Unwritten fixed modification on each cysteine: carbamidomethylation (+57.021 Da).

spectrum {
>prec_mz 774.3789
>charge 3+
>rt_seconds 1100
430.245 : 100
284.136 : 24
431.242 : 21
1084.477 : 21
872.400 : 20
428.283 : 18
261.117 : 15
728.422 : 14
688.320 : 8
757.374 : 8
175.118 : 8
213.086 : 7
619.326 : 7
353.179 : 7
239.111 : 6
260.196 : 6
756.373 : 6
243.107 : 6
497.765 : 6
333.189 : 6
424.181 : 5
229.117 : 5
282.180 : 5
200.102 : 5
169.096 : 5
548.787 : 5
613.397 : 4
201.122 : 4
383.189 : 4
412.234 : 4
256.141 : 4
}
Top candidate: TVRDESPSPDAATHEDGKPALK
Reliability: 0.90
PTMs: none
Chemical formula: C97H157N29O37
Explained intensity: 31%
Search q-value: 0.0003
Protein: Type I restriction enzyme R protein N-terminal domain-containing protein (MXAN_6798, Q1CXF8)
Organism: Myxococcus xanthus
Ion assignments: 201.122 is b2, 260.196 is y2, 282.180 is internal-PAL, 428.283 is y4, 497.765 is y9^2+, 613.397 is y6, 619.326 is y12^2+, 688.320 is b6, 728.422 is y7, 872.400 is b8, 1084.477 is b10

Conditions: Sample from Myxococcus xanthus DK 1622. Peptides were produced with trypsin as the protease. Recorded on Q Exactive.